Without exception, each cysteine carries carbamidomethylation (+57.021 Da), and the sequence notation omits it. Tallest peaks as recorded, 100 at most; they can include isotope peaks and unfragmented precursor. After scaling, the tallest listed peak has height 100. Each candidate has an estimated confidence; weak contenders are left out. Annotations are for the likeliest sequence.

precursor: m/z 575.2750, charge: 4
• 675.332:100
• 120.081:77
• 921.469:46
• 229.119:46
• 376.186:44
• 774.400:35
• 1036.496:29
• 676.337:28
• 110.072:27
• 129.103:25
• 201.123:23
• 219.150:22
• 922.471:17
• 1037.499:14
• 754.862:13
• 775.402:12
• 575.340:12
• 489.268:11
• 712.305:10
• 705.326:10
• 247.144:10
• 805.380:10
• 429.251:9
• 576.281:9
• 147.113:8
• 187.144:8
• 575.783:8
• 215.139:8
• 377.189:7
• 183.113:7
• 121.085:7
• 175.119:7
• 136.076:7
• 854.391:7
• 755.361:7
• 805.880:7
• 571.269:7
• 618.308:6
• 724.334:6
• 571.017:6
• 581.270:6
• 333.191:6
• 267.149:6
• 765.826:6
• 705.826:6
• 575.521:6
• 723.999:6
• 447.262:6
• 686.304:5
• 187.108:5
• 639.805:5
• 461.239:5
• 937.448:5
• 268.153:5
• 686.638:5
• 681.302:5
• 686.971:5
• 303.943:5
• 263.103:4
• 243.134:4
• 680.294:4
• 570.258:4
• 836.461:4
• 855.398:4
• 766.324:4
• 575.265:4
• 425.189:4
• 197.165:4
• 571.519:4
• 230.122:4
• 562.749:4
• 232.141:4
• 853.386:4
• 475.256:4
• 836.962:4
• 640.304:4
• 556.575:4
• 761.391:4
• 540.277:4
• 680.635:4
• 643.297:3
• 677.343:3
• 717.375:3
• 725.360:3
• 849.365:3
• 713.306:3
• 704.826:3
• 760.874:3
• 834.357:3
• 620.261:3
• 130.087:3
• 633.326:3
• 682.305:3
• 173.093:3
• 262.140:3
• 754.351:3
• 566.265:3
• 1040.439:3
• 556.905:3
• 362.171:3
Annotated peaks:
110.072  immonium H
120.081  immonium F
121.085  immonium F M+1
136.076  immonium Y
175.119  y1
425.189  y6^2
556.575  y13^3
556.905  y13^3 M+1
562.749  y9^2
571.017  p-17^4
571.269  p-17^4 M+1
571.519  p-17^4 M+2
581.270  y4
620.261  y10^2
643.297  y15^3
686.304  y16^3
686.638  y16^3 M+1
686.971  y16^3 M+2
712.305  y5
713.306  y5 M+1
723.999  y17^3
724.334  y17^3 M+1
725.360  b12^2
765.826  y12^2
766.324  y12^2 M+1
834.357  y13^2
849.365  y6
Matches:
* KIELFHYQDGAFHMQYDR [99%]
Modified residues: none; Calculated mass: 2297.0688 Da; Precursor mass error: +0.9 ppm; Explained intensity: 23%; Backbone bonds with an ion: 11 of 17; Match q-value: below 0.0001; Source protein: Protein disulfide-isomerase A5 (Pdia5, Q921X9); Protein positions: 105-122; Organism: Mus musculus; Neutral mass: 2297.071 Da
Likely also present: IDFVGELNDK/2 at m/z 575.29, with y1 147.113, b2 229.119, y2 262.140, b3 376.186, b4 475.256, y4 489.268, y5 618.308, y6 675.332, b7 774.400, y8 921.469, y9 1036.496

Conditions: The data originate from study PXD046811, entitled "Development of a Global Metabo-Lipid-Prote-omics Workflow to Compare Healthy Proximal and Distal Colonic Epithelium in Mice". The sample originates from Mus musculus. For digestion, trypsin was used. Fragmentation was carried out by HCD, with Q Exactive HF-X as the instrument.